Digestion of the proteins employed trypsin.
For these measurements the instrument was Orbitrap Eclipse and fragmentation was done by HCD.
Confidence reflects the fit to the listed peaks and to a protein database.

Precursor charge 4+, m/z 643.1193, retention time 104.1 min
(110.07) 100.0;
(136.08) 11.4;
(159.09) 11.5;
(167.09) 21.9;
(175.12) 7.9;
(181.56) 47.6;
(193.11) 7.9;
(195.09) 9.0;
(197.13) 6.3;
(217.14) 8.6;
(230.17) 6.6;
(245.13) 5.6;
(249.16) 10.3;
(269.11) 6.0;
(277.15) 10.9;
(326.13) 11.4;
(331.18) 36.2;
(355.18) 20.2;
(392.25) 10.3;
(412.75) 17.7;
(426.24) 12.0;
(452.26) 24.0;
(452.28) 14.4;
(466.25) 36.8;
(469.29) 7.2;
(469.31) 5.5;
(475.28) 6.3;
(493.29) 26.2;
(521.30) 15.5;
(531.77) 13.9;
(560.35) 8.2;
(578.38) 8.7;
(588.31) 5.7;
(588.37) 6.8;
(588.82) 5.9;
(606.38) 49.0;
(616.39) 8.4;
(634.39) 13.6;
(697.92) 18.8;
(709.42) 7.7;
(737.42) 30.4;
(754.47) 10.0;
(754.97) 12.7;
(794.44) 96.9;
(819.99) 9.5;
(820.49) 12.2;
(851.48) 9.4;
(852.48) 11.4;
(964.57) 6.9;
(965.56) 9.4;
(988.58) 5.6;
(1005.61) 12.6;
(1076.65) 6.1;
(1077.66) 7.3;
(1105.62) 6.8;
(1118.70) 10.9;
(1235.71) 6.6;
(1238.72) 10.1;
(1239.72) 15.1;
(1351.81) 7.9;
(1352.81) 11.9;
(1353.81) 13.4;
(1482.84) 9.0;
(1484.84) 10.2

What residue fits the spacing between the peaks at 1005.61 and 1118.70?
It works out to 113.09, which fits leucine or isoleucine (L/I) (residue mass 113.08).

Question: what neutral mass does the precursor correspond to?
That works out to 2568.448 Da: (m/z − 1.00728) × 4.

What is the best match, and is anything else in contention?
(+304.21)-STLMGHMLYLLGNINK(+304.21)R - 0.99

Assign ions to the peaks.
[(175.12, "y1"), (1005.61, "y6"), (1118.70, "y7"), (616.39, "y8^2"), (697.92, "y9^2"), (754.47, "y10^2"), (819.99, "y11^2"), (392.25, "b1"), (493.29, "b2"), (606.38, "b3"), (737.42, "b4"), (794.44, "b5"), (466.25, "b6^2"), (531.77, "b7^2"), (588.31, "b8^2"), (988.58, "y6-NH3"), (475.28, "b2-H2O"), (588.37, "b3-H2O"), (578.38, "a3"), (709.42, "a4"), (167.09, "GH-CO internal"), (195.09, "GH internal"), (217.14, "LM-CO internal"), (245.13, "LM internal"), (249.16, "LY-CO internal"), (269.11, "HM internal"), (277.15, "LY internal"), (326.13, "MGH internal"), (110.07, "H immonium"), (136.08, "Y immonium"), (588.82, "b8^2 isotope"), (754.97, "y10^2 isotope"), (820.49, "y11^2 isotope")]